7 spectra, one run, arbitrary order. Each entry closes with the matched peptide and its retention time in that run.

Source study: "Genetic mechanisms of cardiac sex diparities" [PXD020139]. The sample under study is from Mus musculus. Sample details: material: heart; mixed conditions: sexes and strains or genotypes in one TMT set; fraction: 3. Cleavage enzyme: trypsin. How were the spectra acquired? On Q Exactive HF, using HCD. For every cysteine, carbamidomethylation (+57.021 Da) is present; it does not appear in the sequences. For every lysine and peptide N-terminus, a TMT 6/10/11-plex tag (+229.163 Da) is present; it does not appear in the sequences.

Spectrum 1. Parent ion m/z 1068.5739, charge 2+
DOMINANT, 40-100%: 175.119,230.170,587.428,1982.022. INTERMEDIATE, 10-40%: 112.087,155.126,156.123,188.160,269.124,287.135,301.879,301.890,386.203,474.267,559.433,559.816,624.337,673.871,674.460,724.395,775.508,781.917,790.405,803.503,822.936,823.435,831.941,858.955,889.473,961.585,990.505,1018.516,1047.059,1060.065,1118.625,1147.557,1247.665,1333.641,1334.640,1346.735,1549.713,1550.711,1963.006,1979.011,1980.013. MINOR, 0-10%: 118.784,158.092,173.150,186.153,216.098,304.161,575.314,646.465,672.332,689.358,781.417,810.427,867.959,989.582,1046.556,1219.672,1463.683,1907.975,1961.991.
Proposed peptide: KSEWEEVTNTAVER
Posterior probability: 99%
Ions assigned:
m/z 175.119: y1
m/z 304.161: y2
m/z 474.267: y4
m/z 575.314: y5
m/z 689.358: y6
m/z 790.405: y7
m/z 889.473: y8
m/z 1018.516: y9
m/z 1147.557: y10
m/z 1333.641: y11
m/z 1549.713: y13
m/z 587.428: b1
m/z 674.460: b2
m/z 803.503: b3
m/z 989.582: b4
m/z 1118.625: b5
m/z 1247.665: b6
m/z 1346.735: b7
m/z 673.871: b7(2+)
m/z 724.395: b8(2+)
m/z 781.417: b9(2+)
m/z 831.941: b10(2+)
m/z 158.092: y1-17
m/z 287.135: y2-17
m/z 386.203: y3-17
m/z 672.332: y6-17
m/z 822.936: b10-18(2+)
m/z 559.433: a1
m/z 646.465: a2
m/z 775.508: a3
m/z 961.585: a4
m/z 1219.672: a6
m/z 1060.065: prec-17(2+)
m/z 216.098: internal TN
m/z 112.087: imm R-17
m/z 230.170: intact tag
m/z 781.917: b9(2+)+i
m/z 823.435: b10-18(2+)+i
m/z 1334.640: y11+i
m/z 1550.711: y13+i
Eluted at 82.4 min

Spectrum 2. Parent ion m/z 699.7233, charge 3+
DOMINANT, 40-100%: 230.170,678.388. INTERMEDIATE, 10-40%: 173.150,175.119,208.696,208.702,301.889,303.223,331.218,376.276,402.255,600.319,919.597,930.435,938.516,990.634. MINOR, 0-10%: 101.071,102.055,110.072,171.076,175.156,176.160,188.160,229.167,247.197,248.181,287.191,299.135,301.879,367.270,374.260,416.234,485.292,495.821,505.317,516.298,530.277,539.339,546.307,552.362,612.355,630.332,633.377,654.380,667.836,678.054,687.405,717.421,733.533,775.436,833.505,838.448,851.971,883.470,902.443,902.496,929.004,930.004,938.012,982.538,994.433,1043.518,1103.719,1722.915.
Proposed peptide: TAM[Oxidation]DNSEIAGEKK
Posterior probability: 99%
Ions assigned:
m/z 376.276: y1
m/z 733.533: y2
m/z 367.270: y2(2+)
m/z 919.597: y4
m/z 990.634: y5
m/z 495.821: y5(2+)
m/z 1103.719: y6
m/z 552.362: y6(2+)
m/z 717.421: y9(2+)
m/z 331.218: b1
m/z 402.255: b2
m/z 994.433: b7
m/z 485.292: b3-64
m/z 600.319: b4-64
m/z 930.435: b7-64
m/z 1043.518: b8-64
m/z 303.223: a1
m/z 374.260: a2
m/z 678.388: prec-64(3+)
m/z 102.055: imm E
m/z 230.170: intact tag
Eluted at 55.5 min

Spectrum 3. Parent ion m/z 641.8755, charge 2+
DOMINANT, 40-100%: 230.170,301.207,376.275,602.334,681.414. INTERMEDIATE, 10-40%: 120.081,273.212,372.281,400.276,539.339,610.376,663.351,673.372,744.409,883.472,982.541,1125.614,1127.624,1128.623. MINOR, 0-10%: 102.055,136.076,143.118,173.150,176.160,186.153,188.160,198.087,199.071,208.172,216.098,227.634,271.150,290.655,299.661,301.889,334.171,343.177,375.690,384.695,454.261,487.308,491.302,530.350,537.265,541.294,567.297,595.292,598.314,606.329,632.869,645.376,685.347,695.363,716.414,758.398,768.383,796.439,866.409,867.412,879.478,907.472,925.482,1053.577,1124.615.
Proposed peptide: AVSDAAYK
Posterior probability: 99%
Ions assigned:
m/z 376.275: y1
m/z 539.339: y2
m/z 610.376: y3
m/z 681.414: y4
m/z 796.439: y5
m/z 883.472: y6
m/z 982.541: y7
m/z 301.207: b1
m/z 400.276: b2
m/z 487.308: b3
m/z 602.334: b4
m/z 673.372: b5
m/z 744.409: b6
m/z 907.472: b7
m/z 273.212: a1
m/z 372.281: a2
m/z 645.376: a5
m/z 716.414: a6
m/z 879.478: a7
m/z 632.869: prec-18(2+)
m/z 136.076: imm Y
m/z 230.170: intact tag
Eluted at 59.9 min

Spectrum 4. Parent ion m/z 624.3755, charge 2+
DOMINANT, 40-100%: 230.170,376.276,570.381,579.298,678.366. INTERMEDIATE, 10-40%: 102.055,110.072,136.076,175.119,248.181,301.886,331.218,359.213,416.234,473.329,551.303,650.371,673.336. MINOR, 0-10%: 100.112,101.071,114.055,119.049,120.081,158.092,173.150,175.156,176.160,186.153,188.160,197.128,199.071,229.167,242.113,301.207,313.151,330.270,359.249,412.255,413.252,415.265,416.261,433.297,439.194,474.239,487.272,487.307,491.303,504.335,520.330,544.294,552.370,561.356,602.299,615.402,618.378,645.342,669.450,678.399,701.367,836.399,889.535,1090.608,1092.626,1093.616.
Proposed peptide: EGYVPPK
Posterior probability: 99%
Ions assigned:
m/z 376.276: y1
m/z 473.329: y2
m/z 570.381: y3
m/z 669.450: y4
m/z 889.535: y6
m/z 359.213: b1
m/z 416.234: b2
m/z 579.298: b3
m/z 678.366: b4
m/z 359.249: y1-17
m/z 552.370: y3-18
m/z 331.218: a1
m/z 551.303: a3
m/z 650.371: a4
m/z 197.128: internal VP
m/z 102.055: imm E
m/z 136.076: imm Y
m/z 230.170: intact tag
Eluted at 64.4 min

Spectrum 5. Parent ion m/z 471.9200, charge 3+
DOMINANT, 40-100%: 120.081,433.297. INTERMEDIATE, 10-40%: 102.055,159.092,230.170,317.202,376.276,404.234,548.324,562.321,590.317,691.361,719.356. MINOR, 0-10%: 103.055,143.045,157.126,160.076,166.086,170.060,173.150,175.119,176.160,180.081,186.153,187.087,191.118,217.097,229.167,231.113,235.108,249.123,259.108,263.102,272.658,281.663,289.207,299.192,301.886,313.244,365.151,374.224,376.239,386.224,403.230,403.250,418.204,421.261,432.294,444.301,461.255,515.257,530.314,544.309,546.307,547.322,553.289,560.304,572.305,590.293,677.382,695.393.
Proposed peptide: SSWEFDGK
Posterior probability: 99%
Ions assigned:
m/z 376.276: y1
m/z 433.297: y2
m/z 548.324: y3
m/z 695.393: y4
m/z 317.202: b1
m/z 404.234: b2
m/z 590.317: b3
m/z 719.356: b4
m/z 530.314: y3-18
m/z 677.382: y4-18
m/z 386.224: b2-18
m/z 572.305: b3-18
m/z 289.207: a1
m/z 376.239: a2
m/z 562.321: a3
m/z 691.361: a4
m/z 235.108: internal FD-28
m/z 263.102: internal FD
m/z 102.055: imm E
m/z 120.081: imm F
m/z 159.092: imm W
m/z 230.170: intact tag
Eluted at 92.5 min

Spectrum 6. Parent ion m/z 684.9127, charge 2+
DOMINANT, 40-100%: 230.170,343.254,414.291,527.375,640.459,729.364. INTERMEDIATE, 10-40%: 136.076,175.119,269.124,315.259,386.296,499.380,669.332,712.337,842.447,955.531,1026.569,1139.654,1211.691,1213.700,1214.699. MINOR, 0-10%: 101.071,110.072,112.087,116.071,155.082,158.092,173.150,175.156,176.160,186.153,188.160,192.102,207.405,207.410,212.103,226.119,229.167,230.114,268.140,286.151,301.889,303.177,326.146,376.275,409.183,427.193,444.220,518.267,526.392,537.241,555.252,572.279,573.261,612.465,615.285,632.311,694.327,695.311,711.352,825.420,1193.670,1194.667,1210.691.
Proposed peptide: LAIIPGGGGTQR
Posterior probability: 99%
Ions assigned:
m/z 175.119: y1
m/z 303.177: y2
m/z 518.267: y5
m/z 632.311: y7
m/z 729.364: y8
m/z 842.447: y9
m/z 955.531: y10
m/z 1026.569: y11
m/z 343.254: b1
m/z 414.291: b2
m/z 527.375: b3
m/z 640.459: b4
m/z 158.092: y1-17
m/z 286.151: y2-17
m/z 444.220: y4-17
m/z 615.285: y7-17
m/z 711.352: y8-18
m/z 712.337: y8-17
m/z 825.420: y9-17
m/z 315.259: a1
m/z 386.296: a2
m/z 499.380: a3
m/z 612.465: a4
m/z 155.082: internal PG
m/z 212.103: internal PGG
m/z 230.114: internal TQ
m/z 269.124: internal PGGG
m/z 326.146: internal PGGGG
m/z 427.193: internal PGGGGT
m/z 101.071: imm Q
m/z 112.087: imm R-17
m/z 230.170: intact tag
Eluted at 91.1 min

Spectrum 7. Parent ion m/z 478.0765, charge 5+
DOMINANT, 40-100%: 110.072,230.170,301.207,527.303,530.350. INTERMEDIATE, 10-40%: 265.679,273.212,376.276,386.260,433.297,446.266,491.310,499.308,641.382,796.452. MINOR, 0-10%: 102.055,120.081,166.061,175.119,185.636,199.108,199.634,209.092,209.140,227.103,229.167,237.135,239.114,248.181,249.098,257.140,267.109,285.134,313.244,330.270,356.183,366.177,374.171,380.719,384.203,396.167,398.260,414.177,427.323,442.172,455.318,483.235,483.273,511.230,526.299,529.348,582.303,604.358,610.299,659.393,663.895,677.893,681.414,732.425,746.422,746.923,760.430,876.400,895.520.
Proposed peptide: APEPKPEFHVHEPGK
Posterior probability: 99%
Ions assigned:
m/z 376.276: y1
m/z 433.297: y2
m/z 530.350: y3
m/z 265.679: y3(2+)
m/z 659.393: y4
m/z 796.452: y5
m/z 895.520: y6
m/z 301.207: b1
m/z 398.260: b2
m/z 527.303: b3
m/z 491.310: b5(2+)
m/z 604.358: b7(2+)
m/z 677.893: b8(2+)
m/z 746.422: b9(2+)
m/z 641.382: y4-18
m/z 273.212: a1
m/z 499.308: a3
m/z 199.108: internal PE-28
m/z 209.092: internal PE-18
m/z 209.140: internal HV-28
m/z 227.103: internal PE
m/z 237.135: internal HV
m/z 239.114: internal HE-28
m/z 249.098: internal HE-18
m/z 257.140: internal FH-28
m/z 267.109: internal HE
m/z 285.134: internal FH
m/z 366.177: internal VHE
m/z 374.171: internal PEF
m/z 384.203: internal FHV
m/z 396.167: internal EFH-18
m/z 414.177: internal EFH
m/z 427.323: internal PK-28
m/z 455.318: internal PK
m/z 511.230: internal PEFH
m/z 610.299: internal PEFHV
m/z 681.414: internal PEPK
m/z 102.055: imm E
m/z 110.072: imm H
m/z 120.081: imm F
m/z 230.170: intact tag
m/z 746.923: b9(2+)+i
Eluted at 62.8 min